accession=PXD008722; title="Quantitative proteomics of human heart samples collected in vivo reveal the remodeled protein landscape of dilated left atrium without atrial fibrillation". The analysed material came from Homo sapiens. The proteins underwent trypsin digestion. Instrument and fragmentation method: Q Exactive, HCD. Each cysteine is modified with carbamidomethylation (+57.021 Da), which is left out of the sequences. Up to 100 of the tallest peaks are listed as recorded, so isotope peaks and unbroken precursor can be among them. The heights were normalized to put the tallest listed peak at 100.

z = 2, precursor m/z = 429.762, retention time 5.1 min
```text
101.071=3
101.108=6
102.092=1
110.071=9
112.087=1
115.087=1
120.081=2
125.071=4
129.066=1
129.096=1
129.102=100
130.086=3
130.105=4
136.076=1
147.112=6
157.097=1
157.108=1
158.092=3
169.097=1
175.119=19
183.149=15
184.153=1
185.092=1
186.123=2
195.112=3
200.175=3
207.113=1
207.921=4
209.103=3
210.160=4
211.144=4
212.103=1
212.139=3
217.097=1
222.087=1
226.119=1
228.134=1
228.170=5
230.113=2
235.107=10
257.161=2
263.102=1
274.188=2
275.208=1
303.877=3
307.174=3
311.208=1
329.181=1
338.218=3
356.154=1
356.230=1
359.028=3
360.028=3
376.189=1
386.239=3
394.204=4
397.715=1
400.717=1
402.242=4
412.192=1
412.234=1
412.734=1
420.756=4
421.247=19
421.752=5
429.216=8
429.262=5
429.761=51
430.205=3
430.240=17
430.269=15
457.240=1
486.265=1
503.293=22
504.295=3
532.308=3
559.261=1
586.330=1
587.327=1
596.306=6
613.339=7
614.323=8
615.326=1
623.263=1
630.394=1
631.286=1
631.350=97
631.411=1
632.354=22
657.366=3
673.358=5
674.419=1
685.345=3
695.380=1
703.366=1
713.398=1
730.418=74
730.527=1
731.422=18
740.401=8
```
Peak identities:
175.119  y1+
274.188  y2+
402.242  y3+
503.293  y4+
631.350  y5+
730.418  y6+
228.170  b2+
356.230  b3+
157.108  y1-H2O+
158.092  y1-NH3+
257.161  y2-NH3+
486.265  y4-NH3+
613.339  y5-H2O+
614.323  y5-NH3+
307.174  y5-H2O++
713.398  y6-NH3+
210.160  b2-H2O+
211.144  b2-NH3+
338.218  b3-H2O+
101.108  a1+
200.175  a2+
420.756  parent-H2O++
421.247  parent-NH3++
429.761  parent++
212.103  int QT-H2O
228.134  int VQ
230.113  int QT
329.181  int VQT
457.240  int VQTQ
101.071  imm. Q
112.087  imm. R-NH3
421.752  parent-NH3++ isotope
504.295  y4+ isotope
615.326  y5-NH3+ isotope
632.354  y5+ isotope
731.422  y6+ isotope
Putative peptide: KVQTQVR (very strong, 99%)
Molecular formula: C36H67N13O11
Calculated monoisotopic mass: 857.5083 Da
Matched intensity: 58%
Bond coverage: 6 of 6
Protein's organism: Homo sapiens
Stretches of unproven order: none